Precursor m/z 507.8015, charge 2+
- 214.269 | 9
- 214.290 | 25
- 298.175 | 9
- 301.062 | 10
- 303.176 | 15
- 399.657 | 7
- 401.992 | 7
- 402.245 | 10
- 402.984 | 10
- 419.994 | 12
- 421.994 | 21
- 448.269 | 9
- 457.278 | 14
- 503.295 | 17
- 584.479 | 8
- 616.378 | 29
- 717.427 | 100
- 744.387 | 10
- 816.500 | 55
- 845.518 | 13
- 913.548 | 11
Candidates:
#1 TPVTLK(lac)QR (75%)
Measured neutral mass: 1013.588 Da
Assignments:
ion	m/z
b3	298.18
y2	303.18
y7-H2O²⁺	448.27
y7²⁺	457.28
y3	503.30
y4	616.38
y5	717.43
y6	816.50
y7	913.55

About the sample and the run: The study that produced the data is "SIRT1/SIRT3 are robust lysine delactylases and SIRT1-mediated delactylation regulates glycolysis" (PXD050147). The analysed material came from Homo sapiens. Sample details: strain: HepG2; material: cells; health: hepatoblastoma; genotype: SIRT1 knockout; extract: lysine lactylation peptide enrichment (pan anti-Kla). The peptides come from proteins digested with trypsin. Peptides were fragmented with HCD and the spectra were recorded on Q Exactive HF.